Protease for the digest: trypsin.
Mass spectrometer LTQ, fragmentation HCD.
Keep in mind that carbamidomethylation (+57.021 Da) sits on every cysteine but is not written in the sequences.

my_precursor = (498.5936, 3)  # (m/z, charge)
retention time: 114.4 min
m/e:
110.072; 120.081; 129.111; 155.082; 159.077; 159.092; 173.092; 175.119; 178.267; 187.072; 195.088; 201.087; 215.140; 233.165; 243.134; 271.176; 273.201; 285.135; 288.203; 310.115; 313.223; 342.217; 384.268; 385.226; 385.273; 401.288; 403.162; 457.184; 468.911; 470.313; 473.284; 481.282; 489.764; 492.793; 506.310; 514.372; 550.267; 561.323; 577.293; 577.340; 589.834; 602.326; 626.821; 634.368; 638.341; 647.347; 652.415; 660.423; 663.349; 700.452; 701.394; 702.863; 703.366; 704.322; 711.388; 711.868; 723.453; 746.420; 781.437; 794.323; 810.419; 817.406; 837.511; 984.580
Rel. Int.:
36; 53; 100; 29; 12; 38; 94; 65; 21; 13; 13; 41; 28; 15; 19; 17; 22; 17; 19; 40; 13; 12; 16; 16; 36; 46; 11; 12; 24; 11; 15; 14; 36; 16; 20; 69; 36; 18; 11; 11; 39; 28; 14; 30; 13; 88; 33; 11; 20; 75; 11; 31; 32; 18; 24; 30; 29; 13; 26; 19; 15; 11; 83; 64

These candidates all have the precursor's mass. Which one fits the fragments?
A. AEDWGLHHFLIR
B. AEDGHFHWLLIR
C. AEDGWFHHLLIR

B; AEDGHFHWLLIR.

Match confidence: firm, 99%
Annotated peaks: H immonium 110.072, F immonium 120.081, W immonium 159.092, a2+ 173.092, y1+ 175.119, internal GH 195.088, b2+ 201.087, y2-NH3+ 271.176, internal HF 285.135, y2+ 288.203, internal DGH 310.115, y5-NH3++ 342.217, y3+ 401.288, internal DGHF 457.184, y7++ 492.793, y4+ 514.372, y8++ 561.323, y9++ 589.834, y10-H2O++ 638.341, y10++ 647.347, y5+ 700.452, y11-H2O++ 702.863, y11-H2O++ M+1 703.366, y11++ 711.868, b7+ 794.323, y6+ 837.511, y7+ 984.580